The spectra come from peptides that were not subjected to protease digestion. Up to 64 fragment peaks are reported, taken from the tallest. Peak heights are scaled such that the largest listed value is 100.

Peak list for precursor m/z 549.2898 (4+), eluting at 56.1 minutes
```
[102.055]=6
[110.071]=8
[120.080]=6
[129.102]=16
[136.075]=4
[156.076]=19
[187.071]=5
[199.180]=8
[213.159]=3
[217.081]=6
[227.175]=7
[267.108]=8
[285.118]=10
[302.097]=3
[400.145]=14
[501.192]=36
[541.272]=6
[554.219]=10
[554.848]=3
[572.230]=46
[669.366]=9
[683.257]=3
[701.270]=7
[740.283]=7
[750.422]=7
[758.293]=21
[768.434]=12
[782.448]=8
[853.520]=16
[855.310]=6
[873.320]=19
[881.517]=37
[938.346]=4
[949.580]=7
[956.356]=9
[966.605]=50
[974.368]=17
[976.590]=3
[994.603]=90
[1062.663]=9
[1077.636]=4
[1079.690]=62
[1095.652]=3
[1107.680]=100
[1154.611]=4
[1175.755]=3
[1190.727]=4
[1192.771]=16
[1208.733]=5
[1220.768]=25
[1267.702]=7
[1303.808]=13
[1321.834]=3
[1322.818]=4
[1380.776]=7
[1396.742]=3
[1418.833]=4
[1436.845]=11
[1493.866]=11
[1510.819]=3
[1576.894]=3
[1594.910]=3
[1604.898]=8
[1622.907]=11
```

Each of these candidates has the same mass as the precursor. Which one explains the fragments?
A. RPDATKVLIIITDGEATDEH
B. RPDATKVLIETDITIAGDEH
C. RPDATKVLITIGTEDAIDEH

A, i.e. RPDATKVLIIITDGEATDEH.

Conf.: 99%
Ions assigned: y1 156.076; y2 285.118; y3 400.145; y4 501.192; y5 572.230; y6 701.270; y7 758.293; y8 873.320; y9 974.368; b5 541.272; b6 669.366; b7 768.434; b8 881.517; b9 994.603; b10 1107.680; b11 1220.768; b13 1436.845; b14 1493.866; b15 1622.907; y2-H2O 267.108; y5-H2O 554.219; y6-H2O 683.257; y7-H2O 740.283; y8-H2O 855.310; y9-H2O 956.356; b7-H2O 750.422; b9-H2O 976.590; b12-H2O 1303.808; b13-H2O 1418.833; b15-H2O 1604.898; a8 853.520; a9 966.605; a10 1079.690; a11 1192.771; a15 1594.910; DA internal 187.071; LI-CO internal 199.180; VL internal 213.159; TD internal 217.081; LI internal 227.175; DGE internal 302.097; imm(E) 102.055; imm(H) 110.071